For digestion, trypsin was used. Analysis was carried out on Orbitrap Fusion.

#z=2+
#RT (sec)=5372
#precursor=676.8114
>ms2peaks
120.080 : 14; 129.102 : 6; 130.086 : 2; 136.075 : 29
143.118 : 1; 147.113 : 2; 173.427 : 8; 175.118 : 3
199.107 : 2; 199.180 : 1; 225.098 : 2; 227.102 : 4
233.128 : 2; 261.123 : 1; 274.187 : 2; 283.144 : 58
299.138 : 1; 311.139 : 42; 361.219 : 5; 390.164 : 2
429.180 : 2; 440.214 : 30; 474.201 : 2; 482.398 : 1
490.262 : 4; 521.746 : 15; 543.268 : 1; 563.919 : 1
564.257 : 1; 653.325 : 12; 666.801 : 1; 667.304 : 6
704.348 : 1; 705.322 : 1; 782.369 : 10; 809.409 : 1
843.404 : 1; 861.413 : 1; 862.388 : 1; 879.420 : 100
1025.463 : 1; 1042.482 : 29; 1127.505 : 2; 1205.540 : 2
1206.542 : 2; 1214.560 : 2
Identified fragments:
y1 +R: 175.118
y2 +V: 274.187
y3 +S: 361.219
y4 +E: 490.262
y5 +Y: 653.325
y6 +E: 782.369
y7 +P: 879.420
y7²⁺: 440.214
y8 +Y: 1042.482
y8²⁺: 521.746
y9 +Y: 1205.540
b2 +FY: 311.139
b3 +Y: 474.201
y7-H2O: 861.413
y7-NH3: 862.388
y8-NH3: 1025.463
a2: 283.144
internal-PE-CO: 199.107
internal-PE: 227.102
internal-YP-CO: 233.128
internal-YP: 261.123
internal-YPE: 390.164
F immonium: 120.080
Y immonium: 136.075
y9+i: 1206.542
Ranking:
  FYYPEYESVR - 0.99
Modifications: none
Formula: C65H85N13O19
Monoisotopic mass: 1351.6085 Da
Matched intensity: 89%
Backbone bonds with an ion: 9 of 9
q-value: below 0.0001
Measured neutral mass: 1351.608 Da
Residues the ladder does not order: none